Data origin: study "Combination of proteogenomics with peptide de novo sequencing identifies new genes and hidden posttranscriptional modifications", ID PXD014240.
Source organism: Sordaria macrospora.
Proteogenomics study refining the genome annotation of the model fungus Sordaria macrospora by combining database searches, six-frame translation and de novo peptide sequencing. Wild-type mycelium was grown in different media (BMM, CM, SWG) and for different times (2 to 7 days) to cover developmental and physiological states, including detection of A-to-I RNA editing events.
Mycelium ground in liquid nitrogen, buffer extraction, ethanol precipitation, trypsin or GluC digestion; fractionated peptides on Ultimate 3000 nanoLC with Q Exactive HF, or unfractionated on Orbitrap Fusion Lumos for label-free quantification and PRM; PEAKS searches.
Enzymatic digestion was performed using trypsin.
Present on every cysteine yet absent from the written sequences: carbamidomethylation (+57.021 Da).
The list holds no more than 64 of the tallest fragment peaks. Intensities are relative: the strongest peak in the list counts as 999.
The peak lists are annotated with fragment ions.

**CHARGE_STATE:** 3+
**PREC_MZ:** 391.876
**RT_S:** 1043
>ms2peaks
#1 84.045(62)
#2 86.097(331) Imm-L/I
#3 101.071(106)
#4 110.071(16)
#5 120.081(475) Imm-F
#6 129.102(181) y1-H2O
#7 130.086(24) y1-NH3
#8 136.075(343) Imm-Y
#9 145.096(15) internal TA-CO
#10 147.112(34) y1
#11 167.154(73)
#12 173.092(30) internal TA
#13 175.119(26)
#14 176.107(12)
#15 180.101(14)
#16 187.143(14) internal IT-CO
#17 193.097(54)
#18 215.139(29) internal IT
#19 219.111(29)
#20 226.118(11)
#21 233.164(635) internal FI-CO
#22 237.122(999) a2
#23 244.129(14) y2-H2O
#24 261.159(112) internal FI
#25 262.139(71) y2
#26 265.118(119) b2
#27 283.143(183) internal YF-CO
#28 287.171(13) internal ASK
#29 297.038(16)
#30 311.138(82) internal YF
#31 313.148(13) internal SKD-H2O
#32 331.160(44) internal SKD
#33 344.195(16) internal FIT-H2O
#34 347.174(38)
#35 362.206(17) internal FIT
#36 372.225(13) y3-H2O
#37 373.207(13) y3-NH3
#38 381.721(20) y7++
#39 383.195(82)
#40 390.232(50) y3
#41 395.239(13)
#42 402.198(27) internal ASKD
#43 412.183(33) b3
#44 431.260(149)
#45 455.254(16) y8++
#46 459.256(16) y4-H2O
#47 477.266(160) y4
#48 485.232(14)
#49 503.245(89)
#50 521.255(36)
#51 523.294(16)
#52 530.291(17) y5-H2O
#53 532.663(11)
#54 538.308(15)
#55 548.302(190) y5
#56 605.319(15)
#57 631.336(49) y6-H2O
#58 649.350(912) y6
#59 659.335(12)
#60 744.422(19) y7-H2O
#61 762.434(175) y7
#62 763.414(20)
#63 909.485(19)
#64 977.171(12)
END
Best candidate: TYFITASKDK
Confidence: almost certain, 99%
PTMs: none; Molecular formula: C54H84N12O17; Matched intensity: 85%; Bond coverage: 8 of 9; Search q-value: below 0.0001; Protein match: Eukaryotic translation initiation factor 3 subunit I (TIF34, A0A8S9A240); Protein positions: 204-213; Organism: Sordaria macrospora; Observed mass: 1172.606 Da